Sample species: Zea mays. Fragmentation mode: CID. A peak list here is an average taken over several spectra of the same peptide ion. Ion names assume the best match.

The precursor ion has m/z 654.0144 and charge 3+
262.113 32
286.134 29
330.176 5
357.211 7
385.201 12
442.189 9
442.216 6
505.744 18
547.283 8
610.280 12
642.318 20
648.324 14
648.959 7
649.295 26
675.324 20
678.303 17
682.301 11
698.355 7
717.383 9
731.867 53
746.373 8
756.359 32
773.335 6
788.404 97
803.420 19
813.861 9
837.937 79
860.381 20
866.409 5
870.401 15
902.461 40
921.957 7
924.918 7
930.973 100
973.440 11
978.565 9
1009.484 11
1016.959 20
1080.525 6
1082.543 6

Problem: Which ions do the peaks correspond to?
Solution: 642.318 (y5) | 756.359 (y6 +N) | 675.324 (y11^2) | 731.867 (y12^2 +I) | 788.404 (y13^2 +I) | 837.937 (y14^2 +V) | 902.461 (y15^2 +E) | 930.973 (y16^2 +G) | 286.134 (b3 +VGE) | 385.201 (b4 +V) | 978.565 (b9) | 921.957 (y16-18^2) | 357.211 (a4) | 648.324 (precursor-17^3)

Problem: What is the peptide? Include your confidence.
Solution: VGEVIIRPNPENPDWPK (confidence 99%)

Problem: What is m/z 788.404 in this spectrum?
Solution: Assignment for m/z 788.404: y13^2, i.e. the last 13 residues (IIRPNPENPDWPK), charge 2+.

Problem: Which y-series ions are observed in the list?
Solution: y5, y6, y11, y12, y13, y14, y15 and y16.

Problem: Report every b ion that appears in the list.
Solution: b3, b4 and b9.